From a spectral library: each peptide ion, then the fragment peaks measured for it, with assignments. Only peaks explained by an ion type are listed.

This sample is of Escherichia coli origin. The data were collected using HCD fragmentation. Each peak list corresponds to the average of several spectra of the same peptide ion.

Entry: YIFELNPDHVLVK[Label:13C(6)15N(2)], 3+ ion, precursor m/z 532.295
102.055 4 immonium E
110.071 14 immonium H
120.081 60 immonium F
136.075 100 immonium Y
137.116 7 y1-H2O
155.127 9 y1
209.139 3 internal HV-CO
213.086 1 internal PD
228.133 3 internal LN
233.164 4 internal IF-CO
237.134 4 internal HV
249.123 25 internal FE-CO
249.159 32 a2
253.092 3 internal DH
254.195 4 y2
261.159 2 internal IF
277.117 19 internal FE
277.153 3 b2
350.145 14 internal PDH
350.217 2 internal HVL
352.161 2 internal DHV
367.278 3 y3
408.246 2 y7^2
449.213 9 internal PDHV
449.285 2 internal HVLV
464.188 2 internal NPDH
466.346 2 y4
562.297 8 internal PDHVL
603.405 4 y5
661.365 4 internal PDHVLV
815.484 6 y7
Reliability: very strong

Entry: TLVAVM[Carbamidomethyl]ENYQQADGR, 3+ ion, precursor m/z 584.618
101.071 25 immonium Q
102.055 3 immonium E
112.087 4 immonium R-NH3
136.076 27 immonium Y
158.092 9 y1-NH3
175.119 11 y1
185.165 4 internal LV-CO
187.144 100 a2
213.160 3 internal LV
215.114 5 y2-NH3
215.139 21 b2
232.140 56 y2
314.207 3 b3
347.167 7 y3
418.204 12 y4
528.253 3 y5-H2O
529.235 7 y5-NH3
546.263 15 y5
657.294 6 y6-NH3
674.321 6 y6
837.383 12 y7
934.396 4 y8-NH3
1062.456 5 y9-H2O
1080.473 3 y9
Reliability: very strong

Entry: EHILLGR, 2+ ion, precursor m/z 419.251
102.055 7 a1
110.072 100 immonium H
112.087 8 immonium R-NH3
158.093 17 y1-NH3
175.119 32 y1
199.181 20 internal IL-CO
215.114 16 y2-NH3
223.156 17 internal HI-CO
227.176 17 internal IL
232.141 12 y2
239.114 9 a2
249.099 72 b2-H2O
251.150 11 internal HI
267.109 37 b2
328.198 14 y3-NH3
345.225 18 y3
354.730 4 y6^2
362.183 10 b3-H2O
380.194 9 b3
441.283 5 y4-NH3
458.310 52 y4
571.394 54 y5
Reliability: strong